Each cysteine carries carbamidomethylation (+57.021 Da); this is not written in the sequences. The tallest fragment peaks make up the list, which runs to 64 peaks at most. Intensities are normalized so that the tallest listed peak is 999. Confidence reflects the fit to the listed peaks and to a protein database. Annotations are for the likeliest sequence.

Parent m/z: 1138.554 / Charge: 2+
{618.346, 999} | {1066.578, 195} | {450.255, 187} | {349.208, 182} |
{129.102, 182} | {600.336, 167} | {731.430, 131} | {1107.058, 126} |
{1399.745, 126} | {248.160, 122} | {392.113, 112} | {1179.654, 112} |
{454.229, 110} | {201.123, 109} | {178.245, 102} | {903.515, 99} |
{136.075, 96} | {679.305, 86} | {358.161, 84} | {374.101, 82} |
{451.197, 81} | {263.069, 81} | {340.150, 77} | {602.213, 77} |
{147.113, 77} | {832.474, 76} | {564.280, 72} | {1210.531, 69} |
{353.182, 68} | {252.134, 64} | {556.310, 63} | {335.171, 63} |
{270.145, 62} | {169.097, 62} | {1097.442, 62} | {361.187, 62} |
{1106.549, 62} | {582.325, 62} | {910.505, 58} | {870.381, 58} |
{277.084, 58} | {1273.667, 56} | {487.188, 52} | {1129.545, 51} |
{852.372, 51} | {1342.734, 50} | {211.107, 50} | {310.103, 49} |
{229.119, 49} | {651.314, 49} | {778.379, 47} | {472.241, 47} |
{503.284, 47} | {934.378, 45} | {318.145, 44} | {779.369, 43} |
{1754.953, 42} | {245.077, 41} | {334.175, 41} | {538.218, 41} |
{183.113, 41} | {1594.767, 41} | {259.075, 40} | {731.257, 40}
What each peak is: y1 at 147.113, y2 at 248.160, y3 at 349.208, y4 at 450.255, y6 at 618.346, y7 at 731.430, y8 at 832.474, y9 at 903.515, y10 at 1066.578, y11 at 1179.654, y12 at 1342.734, y13 at 1399.745, b2 at 229.119, b3 at 358.161, b8 at 934.378, b9 at 1097.442, b10 at 1210.531, y1-H2O at 129.102, y5-H2O at 503.284, y6-H2O at 600.336, b2-H2O at 211.107, b3-H2O at 340.150, b4-H2O at 487.188, b5-H2O at 602.213, b6-H2O at 731.257, b8-CH4SO at 870.381, b14-CH4SO at 1594.767, a2 at 201.123, prec-CH4SO++ at 1106.549, prec-H2O++ at 1129.545, internal PA at 169.097, internal DE at 245.077, internal PAT-H2O at 252.134, internal EM(+15.99)-H2O at 259.075, internal M(+15.99)D at 263.069, internal PAT at 270.145, internal EM(+15.99) at 277.084, internal GYI at 334.175, internal EM(+15.99)D-H2O at 374.101, internal EM(+15.99)D at 392.113, internal PATTT at 472.241, imm. Y at 136.075, prec-CH4SO++ 13C at 1107.058
Matches:
- EVEM(+15.99)DEKGYIYATLPATTTK	99%
PTMs: oxidation on M4 | Chemical formula: C100H158N22O36S | Residues the ladder does not order: E1-V2, M4-K7, P15-A16

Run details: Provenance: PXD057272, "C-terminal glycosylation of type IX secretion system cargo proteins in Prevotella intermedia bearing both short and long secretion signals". Material from Prevotella intermedia ATCC 25611 = DSM 20706 was analysed. Sample conditions: strain: ATCC 25611; medium: brain-heart infusion and tryptic soy broth with hemin, vitamin K and cysteine; time: 24 h growth. The proteins had been digested by trypsin. MS instrument: Orbitrap Fusion Lumos.